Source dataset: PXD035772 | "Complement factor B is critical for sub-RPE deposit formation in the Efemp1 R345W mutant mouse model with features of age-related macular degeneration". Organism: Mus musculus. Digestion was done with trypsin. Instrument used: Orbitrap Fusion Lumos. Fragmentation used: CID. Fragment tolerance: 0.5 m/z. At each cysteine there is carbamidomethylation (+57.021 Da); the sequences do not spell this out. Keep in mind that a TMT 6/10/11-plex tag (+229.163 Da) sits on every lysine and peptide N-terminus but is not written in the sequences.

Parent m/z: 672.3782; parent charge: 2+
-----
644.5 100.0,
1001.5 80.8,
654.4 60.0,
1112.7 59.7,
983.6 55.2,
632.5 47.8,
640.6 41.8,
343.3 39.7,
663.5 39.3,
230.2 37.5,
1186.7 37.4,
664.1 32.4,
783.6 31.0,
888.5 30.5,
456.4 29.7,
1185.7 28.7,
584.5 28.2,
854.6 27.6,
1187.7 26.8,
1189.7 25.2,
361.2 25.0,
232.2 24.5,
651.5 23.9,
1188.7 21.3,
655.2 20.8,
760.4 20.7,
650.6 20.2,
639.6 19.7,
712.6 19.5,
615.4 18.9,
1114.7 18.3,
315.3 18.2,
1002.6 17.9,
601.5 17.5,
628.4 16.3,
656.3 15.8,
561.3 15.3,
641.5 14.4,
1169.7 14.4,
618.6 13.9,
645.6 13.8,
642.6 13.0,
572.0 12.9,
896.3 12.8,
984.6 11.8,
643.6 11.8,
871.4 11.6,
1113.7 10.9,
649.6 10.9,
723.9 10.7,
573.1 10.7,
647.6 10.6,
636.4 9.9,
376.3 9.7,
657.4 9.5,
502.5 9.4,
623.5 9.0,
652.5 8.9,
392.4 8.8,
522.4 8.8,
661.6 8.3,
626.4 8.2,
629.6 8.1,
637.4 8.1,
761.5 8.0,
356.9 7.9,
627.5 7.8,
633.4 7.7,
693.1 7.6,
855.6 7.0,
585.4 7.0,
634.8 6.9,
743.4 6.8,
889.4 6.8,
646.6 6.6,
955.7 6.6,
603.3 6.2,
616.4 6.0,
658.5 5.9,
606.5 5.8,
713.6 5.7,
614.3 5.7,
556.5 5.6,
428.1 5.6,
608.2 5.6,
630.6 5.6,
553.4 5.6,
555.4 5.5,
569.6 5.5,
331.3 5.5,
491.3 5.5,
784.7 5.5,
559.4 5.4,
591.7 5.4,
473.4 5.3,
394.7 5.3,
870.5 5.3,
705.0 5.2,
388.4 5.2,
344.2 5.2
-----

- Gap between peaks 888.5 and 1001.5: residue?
  The distance between the peaks is 113.0, which fits the residue mass of leucine or isoleucine (L/I), 113.1.

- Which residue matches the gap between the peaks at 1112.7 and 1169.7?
  A gap of 57.0 fits glycine (G), residue mass 57.0.

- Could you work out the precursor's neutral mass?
  The neutral mass is 1342.742 Da, from (m/z − 1.00728) × 2.

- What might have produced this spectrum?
  ILQQAAEEGR [near certain]

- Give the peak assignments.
  232.2,y2+
361.2,y3+
561.3,y5+
632.5,y6+
760.4,y7+
888.5,y8+
1001.5,y9+
343.3,b1+
456.4,b2+
584.5,b3+
712.6,b4+
783.6,b5+
854.6,b6+
983.6,b7+
1112.7,b8+
1169.7,b9+
614.3,y6-H2O+
743.4,y7-NH3+
870.5,y8-H2O+
315.3,a1+
556.5,a3+
955.7,a7+
663.5,p-H2O++
585.4,b3+ isotope
633.4,y6+ isotope
713.6,b4+ isotope
761.5,y7+ isotope
784.7,b5+ isotope
855.6,b6+ isotope
889.4,y8+ isotope
1002.6,y9+ isotope
1113.7,b8+ isotope